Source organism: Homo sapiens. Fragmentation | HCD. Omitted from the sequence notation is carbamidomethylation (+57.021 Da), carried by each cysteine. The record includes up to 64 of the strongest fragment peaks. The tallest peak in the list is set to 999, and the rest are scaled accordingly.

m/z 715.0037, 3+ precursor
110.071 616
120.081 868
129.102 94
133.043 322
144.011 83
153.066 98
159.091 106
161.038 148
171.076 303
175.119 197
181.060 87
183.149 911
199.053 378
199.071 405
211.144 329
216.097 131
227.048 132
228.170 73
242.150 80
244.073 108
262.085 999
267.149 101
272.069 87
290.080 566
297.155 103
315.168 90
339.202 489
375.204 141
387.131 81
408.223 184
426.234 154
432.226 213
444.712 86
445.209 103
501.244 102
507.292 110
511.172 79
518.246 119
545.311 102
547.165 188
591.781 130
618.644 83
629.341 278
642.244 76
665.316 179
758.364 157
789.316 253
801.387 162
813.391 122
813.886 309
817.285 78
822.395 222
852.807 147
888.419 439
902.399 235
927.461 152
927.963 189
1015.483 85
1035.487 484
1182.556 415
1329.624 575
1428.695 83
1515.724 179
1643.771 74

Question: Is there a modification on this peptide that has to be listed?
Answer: The answer is no.

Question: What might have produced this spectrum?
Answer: CEPIQSVFFFSGDKYYR
Assignment confidence: 99%
Alternatives: none found

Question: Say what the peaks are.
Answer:
120.081 → immonium F
133.043 → a_1
175.119 → y_1
183.149 → internal PI-28
211.144 → internal PI
216.097 → internal QS
242.150 → internal IQ
262.085 → a_2
272.069 → b_2-18
290.080 → b_2
297.155 → internal QSV-18
315.168 → internal QSV
339.202 → internal PIQ
387.131 → b_3
426.234 → internal PIQS
444.712 → y_7^2
501.244 → y_3
518.246 → y_8^2
591.781 → y_9^2
618.644 → y_15^3
629.341 → y_4
665.316 → y_10^2
758.364 → y_12^2
801.387 → y_6
813.391 → y_13-18^2
813.886 → y_13-17^2
822.395 → y_13^2
888.419 → y_7
927.461 → y_15^2
927.963 → y_15^2 M+1
1035.487 → y_8
1182.556 → y_9
1329.624 → y_10
1428.695 → y_11
1515.724 → y_12
1643.771 → y_13